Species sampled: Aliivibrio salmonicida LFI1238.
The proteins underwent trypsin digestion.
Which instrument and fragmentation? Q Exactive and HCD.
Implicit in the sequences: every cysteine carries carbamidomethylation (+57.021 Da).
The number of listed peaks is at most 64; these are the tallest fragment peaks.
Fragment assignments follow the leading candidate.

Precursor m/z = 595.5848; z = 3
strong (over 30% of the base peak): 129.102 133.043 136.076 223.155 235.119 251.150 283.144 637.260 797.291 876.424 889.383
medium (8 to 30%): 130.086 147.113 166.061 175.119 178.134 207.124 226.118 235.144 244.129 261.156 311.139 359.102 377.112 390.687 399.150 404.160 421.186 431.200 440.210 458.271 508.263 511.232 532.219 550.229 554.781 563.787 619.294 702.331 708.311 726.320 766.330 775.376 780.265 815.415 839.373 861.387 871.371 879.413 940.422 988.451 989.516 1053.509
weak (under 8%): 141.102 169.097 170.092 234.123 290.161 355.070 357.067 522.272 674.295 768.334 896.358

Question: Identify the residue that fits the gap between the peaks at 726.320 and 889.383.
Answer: Taking the difference yields 163.063, in agreement with tyrosine (Y), residue mass 163.063.

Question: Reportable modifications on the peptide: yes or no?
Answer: None.

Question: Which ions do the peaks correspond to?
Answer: y1-H2O = 129.102; y1-NH3 = 130.086; C(cam) immonium = 133.043; Y immonium = 136.076; y1 = 147.113; y2-NH3 = 244.129; y2 = 261.156; int(CSE-H2O) = 359.102; int(CSE) = 377.112; y6 2+ = 399.150; y3-NH3 = 404.160; y3 = 421.186; int(PHFE) = 511.232; y4-H2O = 532.219; y4 = 550.229; y5 = 637.260; int(PHFEY) = 674.295; b7-H2O = 708.311; b7 = 726.320; y6-NH3 = 780.265; y6 = 797.291; a8 = 861.387; b8-H2O = 871.371; b8 = 889.383; y7 = 896.358; b9 = 988.451

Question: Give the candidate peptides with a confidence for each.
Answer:
  GGTPHFEYVCSECNK (confident)

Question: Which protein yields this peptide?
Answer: 6,7-dimethyl-8-ribityllumazine synthase (ribH, B6EI99), residues 85 to 99.

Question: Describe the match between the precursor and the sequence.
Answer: The theoretical value, m/z 595.5837, yields a relative error of +1.8 ppm.